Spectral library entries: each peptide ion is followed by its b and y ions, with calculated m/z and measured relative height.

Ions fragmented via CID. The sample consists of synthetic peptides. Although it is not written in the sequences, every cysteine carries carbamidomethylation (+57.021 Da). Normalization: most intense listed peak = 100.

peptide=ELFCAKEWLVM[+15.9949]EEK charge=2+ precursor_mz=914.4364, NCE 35
276.155 : 6 [y2]
405.198 : 7 [y3]
550.233 : 3 [b4]
552.233 : 21 [y4]
589.289 : 3 [b9 2+]
604.305 : 3 [y9 2+]
621.270 : 6 [b5]
638.823 : 3 [b10 2+]
639.824 : 3 [y10 2+]
651.302 : 21 [y5]
719.839 : 10 [y11 2+]
749.365 : 12 [b6]
764.386 : 15 [y6]
776.862 : 4 [b12 2+]
793.373 : 24 [y12 2+]
841.384 : 9 [b13 2+]
849.915 : 100 [y13 2+]
878.408 : 19 [b7]
950.465 : 19 [y7]
1064.487 : 12 [b8]
1079.508 : 31 [y8]
1177.571 : 10 [b9]
1207.603 : 18 [y9]
1276.639 : 18 [b10]
1278.640 : 10 [y10]
1423.675 : 4 [b11]
1438.671 : 6 [y11]
1552.717 : 9 [b12]
1681.760 : 3 [b13]

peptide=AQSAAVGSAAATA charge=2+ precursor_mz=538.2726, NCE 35
262.140 : 9 [y3]
333.177 : 11 [y4]
358.172 : 4 [b4]
404.214 : 16 [y5]
429.209 : 39 [b5]
491.246 : 10 [y6]
528.278 : 100 [b6]
548.267 : 83 [y7]
585.299 : 9 [b7]
647.336 : 53 [y8]
672.331 : 17 [b8]
718.373 : 4 [y9]
743.368 : 14 [b9]
814.405 : 20 [b10]
986.490 : 1 [b12]

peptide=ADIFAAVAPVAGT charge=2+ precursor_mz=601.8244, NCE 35
444.245 : 10 [y5]
447.224 : 1 [b4]
515.282 : 81 [y6]
518.261 : 7 [b5]
589.298 : 8 [b6]
614.351 : 6 [y7]
685.388 : 7 [y8]
688.366 : 100 [b7]
756.425 : 2 [y9]
759.404 : 14 [b8]
903.493 : 2 [y10]
955.525 : 2 [b10]

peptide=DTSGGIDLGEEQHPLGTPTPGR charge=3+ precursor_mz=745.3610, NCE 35
314.674 : 1 [y6 2+]
329.193 : 1 [y3]
343.185 : 3 [y7 2+]
399.727 : 2 [y8 2+]
418.157 : 3 [b5]
430.241 : 2 [y4]
448.253 : 2 [y9 2+]
516.783 : 5 [y10 2+]
527.294 : 6 [y5]
531.241 : 9 [b6]
580.812 : 7 [y11 2+]
628.341 : 4 [y6]
645.333 : 10 [y12 2+]
646.268 : 7 [b7]
670.292 : 2 [b13 2+]
685.363 : 3 [y7]
709.855 : 10 [y13 2+]
718.818 : 3 [b14 2+]
738.365 : 14 [y14 2+]
759.352 : 6 [b8]
775.360 : 1 [b15 2+]
794.908 : 25 [y15 2+]
798.447 : 2 [y8]
816.373 : 2 [b9]
852.421 : 100 [y16 2+]
854.395 : 4 [b17 2+]
895.500 : 6 [y9]
908.963 : 19 [y17 2+]
937.474 : 21 [y18 2+]
945.416 : 3 [b10]
953.445 : 1 [b19 2+]
965.984 : 29 [y19 2+]
1001.971 : 1 [b20 2+]
1009.500 : 31 [y20 2+]
1032.558 : 2 [y10]
1074.459 : 1 [b11]

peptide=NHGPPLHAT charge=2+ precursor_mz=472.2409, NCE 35
191.103 : 5 [y2]
221.126 : 3 [y4 2+]
252.109 : 41 [b2]
308.664 : 2 [b6 2+]
309.131 : 15 [b3]
328.162 : 6 [y3]
377.193 : 58 [b7 2+]
406.183 : 17 [b4]
412.712 : 100 [b8 2+]
415.219 : 12 [y8 2+]
441.246 : 42 [y4]
616.320 : 14 [b6]
635.351 : 20 [y6]
692.373 : 45 [y7]
753.379 : 6 [b7]
824.416 : 32 [b8]
829.432 : 3 [y8]

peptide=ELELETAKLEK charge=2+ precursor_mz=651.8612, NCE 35
243.134 : 20 [b2]
276.155 : 7 [y2]
345.213 : 2 [y6 2+]
372.177 : 24 [b3]
389.239 : 23 [y3]
409.735 : 3 [y7 2+]
457.745 : 6 [b8 2+]
466.277 : 25 [y8 2+]
485.261 : 5 [b4]
514.287 : 1 [b9 2+]
517.334 : 20 [y4]
530.798 : 52 [y9 2+]
578.808 : 4 [b10 2+]
587.340 : 38 [y10 2+]
588.372 : 32 [y5]
614.303 : 8 [b5]
689.419 : 85 [y6]
715.351 : 3 [b6]
786.388 : 8 [b7]
818.462 : 100 [y7]
914.483 : 8 [b8]
931.546 : 79 [y8]
1027.567 : 13 [b9]
1060.589 : 46 [y9]
1156.610 : 30 [b10]
1173.672 : 2 [y10]